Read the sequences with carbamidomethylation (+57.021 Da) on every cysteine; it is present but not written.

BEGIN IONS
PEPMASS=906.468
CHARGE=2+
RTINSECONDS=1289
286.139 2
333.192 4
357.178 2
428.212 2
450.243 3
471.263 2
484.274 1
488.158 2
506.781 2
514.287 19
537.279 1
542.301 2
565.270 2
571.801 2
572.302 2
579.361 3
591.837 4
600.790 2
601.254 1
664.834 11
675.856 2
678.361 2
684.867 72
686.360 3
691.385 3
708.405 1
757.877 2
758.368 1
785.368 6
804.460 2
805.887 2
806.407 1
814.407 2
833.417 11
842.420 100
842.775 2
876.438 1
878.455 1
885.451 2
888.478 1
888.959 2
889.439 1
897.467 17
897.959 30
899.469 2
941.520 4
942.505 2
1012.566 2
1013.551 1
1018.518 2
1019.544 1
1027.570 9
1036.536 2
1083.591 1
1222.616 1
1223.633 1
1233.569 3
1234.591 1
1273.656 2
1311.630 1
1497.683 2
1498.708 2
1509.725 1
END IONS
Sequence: ALIGEGEDYREYLRK (high)
Molecular formula: C80H126N22O26; Calculated mass: 1810.9214 Da; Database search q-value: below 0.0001; From protein: Small ribosomal subunit protein bS1 (rpsA, Q1D5U8); Location: 537-551; Species: Myxococcus xanthus; Residues whose order the peaks leave open: A1-L2, I3-E5, G6-E7, Y9-R10, Y12-L13
Fragment annotation: prec-NH3++ = 897.959; y7++ = 514.287; prec-H2O++ = 897.467; b14++ = 833.417; y10++ = 664.834; y7 = 1027.570; b8 = 785.368; y4 = 579.361; b11 = 1233.569; y12-NH3 = 1497.683; y8++ isotope = 572.302; IGEG internal = 357.178; y8++ = 571.801; y13-NH3++ = 805.887; y13++ = 814.407; b13 = 1509.725; y10-NH3 = 1311.630; b5 = 484.274; y5 = 708.405

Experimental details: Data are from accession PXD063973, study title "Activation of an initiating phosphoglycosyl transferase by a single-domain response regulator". Species: Myxococcus xanthus DK 1622. Sample details: strain: DK1622 background; material: cells. Cleaved with trypsin. Run on Orbitrap Exploris 480, fragmented with HCD.